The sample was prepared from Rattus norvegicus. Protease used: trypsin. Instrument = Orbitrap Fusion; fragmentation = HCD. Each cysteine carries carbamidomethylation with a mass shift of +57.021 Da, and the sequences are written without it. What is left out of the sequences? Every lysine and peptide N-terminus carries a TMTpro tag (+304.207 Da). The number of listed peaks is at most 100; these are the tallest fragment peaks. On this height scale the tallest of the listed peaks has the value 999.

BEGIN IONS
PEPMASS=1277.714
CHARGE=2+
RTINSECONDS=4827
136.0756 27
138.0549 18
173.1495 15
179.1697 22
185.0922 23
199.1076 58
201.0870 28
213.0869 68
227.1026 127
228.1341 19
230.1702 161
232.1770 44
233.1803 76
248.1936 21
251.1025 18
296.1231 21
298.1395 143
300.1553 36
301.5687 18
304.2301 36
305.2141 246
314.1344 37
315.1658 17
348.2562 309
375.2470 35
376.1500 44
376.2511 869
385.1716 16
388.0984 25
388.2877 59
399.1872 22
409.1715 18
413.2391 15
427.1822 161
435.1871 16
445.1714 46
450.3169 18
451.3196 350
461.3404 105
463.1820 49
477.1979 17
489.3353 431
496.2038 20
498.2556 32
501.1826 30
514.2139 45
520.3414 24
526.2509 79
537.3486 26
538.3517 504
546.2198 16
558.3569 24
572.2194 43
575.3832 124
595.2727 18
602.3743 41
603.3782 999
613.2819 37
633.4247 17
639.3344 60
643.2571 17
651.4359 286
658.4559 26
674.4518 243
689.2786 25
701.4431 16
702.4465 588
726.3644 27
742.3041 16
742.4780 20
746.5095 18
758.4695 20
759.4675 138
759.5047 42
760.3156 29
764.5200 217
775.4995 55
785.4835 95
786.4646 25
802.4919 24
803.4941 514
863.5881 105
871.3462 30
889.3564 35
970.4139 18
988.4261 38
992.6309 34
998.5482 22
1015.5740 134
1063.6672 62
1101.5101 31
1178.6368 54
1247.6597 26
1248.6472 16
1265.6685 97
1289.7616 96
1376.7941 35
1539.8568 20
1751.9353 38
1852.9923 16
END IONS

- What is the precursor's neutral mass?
  Subtract 1.00728 from the m/z and multiply the result by 2: 2553.413 Da.

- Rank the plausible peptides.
  ALNVTPDYSPEAEVLLSK
ID confidence: almost certain, 99%

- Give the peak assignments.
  {"Imm-Y": 136.0756, "int(SP)": 185.0922, "int(TP)": 199.1076, "int(EA)": 201.0870, "int(PD)": 213.0869, "int(PE)": 227.1026, "int(LN)": 228.1341, "int(YS)": 251.1025, "int(TPD-18)": 296.1231, "int(PEA)": 298.1395, "int(AEV)": 300.1553, "whole tag": 305.2141, "int(TPD)": 314.1344, "int(NVT)": 315.1658, "a1": 348.2562, "int(PDY)": 376.1500, "b1": 376.2511, "int(SPEA)": 385.1716, "int(AEVL)": 413.2391, "int(PEAE)": 427.1822, "y1": 451.3196, "a2": 461.3404, "int(PDYS)": 463.1820, "int(TPDY)": 477.1979, "b2": 489.3353, "y2-18": 520.3414, "int(PEAEV)": 526.2509, "y2": 538.3517, "a3": 575.3832, "b3": 603.3782, "y3-18": 633.4247, "int(PEAEVL)": 639.3344, "y3": 651.4359, "a4": 674.4518, "int(PDYSPE)": 689.2786, "b4": 702.4465, "y4-18": 746.5095, "y4": 764.5200, "a5": 775.4995, "b5-18": 785.4835, "b5-17": 786.4646, "b5": 803.4941, "y5": 863.5881, "y6": 992.6309, "b7-17": 998.5482, "b7": 1015.5740, "y7": 1063.6672, "b8": 1178.6368, "b9-18": 1247.6597, "b9-17": 1248.6472, "b9": 1265.6685, "y9": 1289.7616, "y10": 1376.7941, "y11": 1539.8568, "y13": 1751.9353, "y14": 1852.9923}

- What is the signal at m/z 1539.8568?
  The ion observed at m/z 1539.8568 is y11. It represents the last 11 residues (YSPEAEVLLSK), charge 1+.

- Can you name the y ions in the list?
  y1, y2, y3, y4, y5, y6, y7, y9, y10, y11, y13 and y14.

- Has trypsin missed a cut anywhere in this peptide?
  None present.

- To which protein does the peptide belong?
  Tetratricopeptide repeat protein 5 (Ttc5, Q5BK48), residues 77 to 94.